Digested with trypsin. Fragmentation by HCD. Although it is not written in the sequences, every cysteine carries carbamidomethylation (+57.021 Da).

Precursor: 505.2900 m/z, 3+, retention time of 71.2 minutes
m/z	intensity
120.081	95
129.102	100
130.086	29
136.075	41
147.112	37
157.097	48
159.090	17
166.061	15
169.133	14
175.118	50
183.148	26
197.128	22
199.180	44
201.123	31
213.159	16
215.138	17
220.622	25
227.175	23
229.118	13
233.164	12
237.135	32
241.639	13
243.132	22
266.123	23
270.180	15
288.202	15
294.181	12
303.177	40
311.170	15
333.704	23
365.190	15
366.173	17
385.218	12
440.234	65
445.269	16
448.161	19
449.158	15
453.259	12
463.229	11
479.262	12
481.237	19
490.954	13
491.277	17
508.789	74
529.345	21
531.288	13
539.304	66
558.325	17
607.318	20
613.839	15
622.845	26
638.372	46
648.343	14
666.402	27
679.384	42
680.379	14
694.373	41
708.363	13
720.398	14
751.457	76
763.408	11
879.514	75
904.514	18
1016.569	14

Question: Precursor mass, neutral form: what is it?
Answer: 1512.848 Da = 3 × (m/z − 1.00728).

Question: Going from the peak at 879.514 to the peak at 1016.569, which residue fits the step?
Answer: The observed gap, 137.055, agrees with the residue mass of histidine (H), 137.059.

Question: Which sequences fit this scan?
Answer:
1. [Carbamyl]-LLEVHQLVVHAGR [confident]

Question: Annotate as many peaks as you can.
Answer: a1 at 129.10, b1 at 157.10, y1 at 175.12, int EV-CO at 201.12, int LV at 213.16, int LE-CO at 215.14, y4^2 at 220.62, int EV at 229.12, int VH at 237.14, int LE at 243.13, int HQ at 266.12, b2 at 270.18, y3 at 303.18, int VHQ at 365.19, int EVH at 366.17, y4 at 440.23, y12^3 at 453.26, int LEVH at 479.26, y9^2 at 508.79, y5 at 539.30, y10^2 at 558.33, y11-H2O^2 at 613.84, y11^2 at 622.85, y6 at 638.37, y12^2 at 679.38, y7 at 751.46, b6 at 763.41, y8 at 879.51, y9 at 1016.57